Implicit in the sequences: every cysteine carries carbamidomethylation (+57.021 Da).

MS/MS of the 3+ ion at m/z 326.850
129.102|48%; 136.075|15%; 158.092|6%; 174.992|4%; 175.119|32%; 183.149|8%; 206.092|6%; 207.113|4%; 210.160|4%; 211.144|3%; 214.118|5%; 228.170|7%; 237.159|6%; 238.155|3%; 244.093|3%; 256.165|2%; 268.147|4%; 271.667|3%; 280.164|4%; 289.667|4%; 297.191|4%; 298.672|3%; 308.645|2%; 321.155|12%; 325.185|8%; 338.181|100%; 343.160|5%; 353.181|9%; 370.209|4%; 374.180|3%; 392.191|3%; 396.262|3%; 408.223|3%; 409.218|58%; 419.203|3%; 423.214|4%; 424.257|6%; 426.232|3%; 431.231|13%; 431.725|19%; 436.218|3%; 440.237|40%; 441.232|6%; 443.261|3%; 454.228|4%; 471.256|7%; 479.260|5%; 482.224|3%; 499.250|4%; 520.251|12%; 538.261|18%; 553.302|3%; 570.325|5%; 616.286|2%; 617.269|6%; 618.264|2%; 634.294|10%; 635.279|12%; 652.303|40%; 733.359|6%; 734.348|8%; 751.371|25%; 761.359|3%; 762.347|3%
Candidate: VKVNEAYR
Match probability: 99%
Formula: C43H71N13O13 | Intensity explained: 72% | Backbone bonds with an ion: 7 of 7 | Organism: Homo sapiens | Neutral mass: 977.528 Da | Order taken from the database: none
What each peak is: 175.119 = y1, 338.181 = y2, 409.218 = y3, 538.261 = y4, 652.303 = y5, 751.371 = y6, 440.237 = y7^2, 228.170 = b2, 570.325 = b5, 158.092 = y1-NH3, 321.155 = y2-NH3, 392.191 = y3-NH3, 520.251 = y4-H2O, 634.294 = y5-H2O, 635.279 = y5-NH3, 733.359 = y6-H2O, 734.348 = y6-NH3, 431.231 = y7-H2O^2, 431.725 = y7-NH3^2, 210.160 = b2-H2O, 211.144 = b2-NH3, 424.257 = b4-NH3, 553.302 = b5-NH3, 214.118 = internal-VN, 244.093 = internal-NE, 343.160 = internal-VNE, 471.256 = internal-KVNE, 136.075 = imm(Y)

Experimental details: Sample origin: Homo sapiens. Proteins were proteolysed with trypsin. The data were collected using HCD fragmentation.